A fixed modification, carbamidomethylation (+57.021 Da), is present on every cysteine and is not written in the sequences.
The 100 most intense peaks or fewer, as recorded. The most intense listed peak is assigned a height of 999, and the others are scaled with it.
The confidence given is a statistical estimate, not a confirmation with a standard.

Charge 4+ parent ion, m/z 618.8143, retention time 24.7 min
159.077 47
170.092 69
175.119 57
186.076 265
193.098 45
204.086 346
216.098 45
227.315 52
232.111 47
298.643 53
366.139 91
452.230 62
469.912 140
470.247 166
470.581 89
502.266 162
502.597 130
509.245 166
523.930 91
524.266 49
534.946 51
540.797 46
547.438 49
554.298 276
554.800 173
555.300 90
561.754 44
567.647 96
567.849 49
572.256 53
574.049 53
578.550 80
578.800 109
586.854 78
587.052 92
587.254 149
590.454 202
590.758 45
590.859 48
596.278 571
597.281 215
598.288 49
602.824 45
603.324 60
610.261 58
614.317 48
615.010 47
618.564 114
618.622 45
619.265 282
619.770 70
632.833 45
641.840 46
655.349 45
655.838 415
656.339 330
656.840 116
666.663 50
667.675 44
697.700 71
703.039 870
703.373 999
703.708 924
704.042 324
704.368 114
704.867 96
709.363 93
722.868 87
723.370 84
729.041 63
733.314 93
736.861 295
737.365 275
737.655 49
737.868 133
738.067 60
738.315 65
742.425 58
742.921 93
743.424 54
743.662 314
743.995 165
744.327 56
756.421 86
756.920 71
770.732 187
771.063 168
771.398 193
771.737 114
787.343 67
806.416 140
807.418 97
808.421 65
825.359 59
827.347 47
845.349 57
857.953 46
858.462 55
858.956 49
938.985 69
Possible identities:
- REEAPSLRPAPPPISGGGYR, carrying O-linked sugar of composition HexNAc1Hex1 (+365.132 Da) at an undetermined site 90%
Precursor neutral mass: 2471.228 Da
Explained peaks: 175.119: y1, 186.076: oxonium HexNAc-H2O, 204.086: oxonium HexNAc, 298.643: y6++, 366.139: oxonium HexHexNAc, 452.230: y4, 509.245: y5, 554.298: b10++, 554.800: b10++ iso1, 555.300: b10++ iso2, 596.278: y6, 597.281: y6 iso1, 598.288: y6 iso2, 602.824: b11++, 603.324: b11++ iso1, 703.039: Y0+++, 703.373: Y0+++ iso1, 703.708: Y0+++ iso2, 704.042: Y0+++ iso3, 709.363: y7, 756.421: b14++, 756.920: b14++ iso1, 770.732: Y1+++, 771.063: Y1+++ iso1, 771.398: Y1+++ iso2, 771.737: Y1+++ iso3, 806.416: y8, 807.418: y8 iso1, 808.421: y8 iso2

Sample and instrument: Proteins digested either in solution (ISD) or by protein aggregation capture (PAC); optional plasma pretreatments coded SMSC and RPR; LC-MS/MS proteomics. The sample: material: plasma. The peptides result from digestion with trypsin. MS/MS fragmentation: HCD.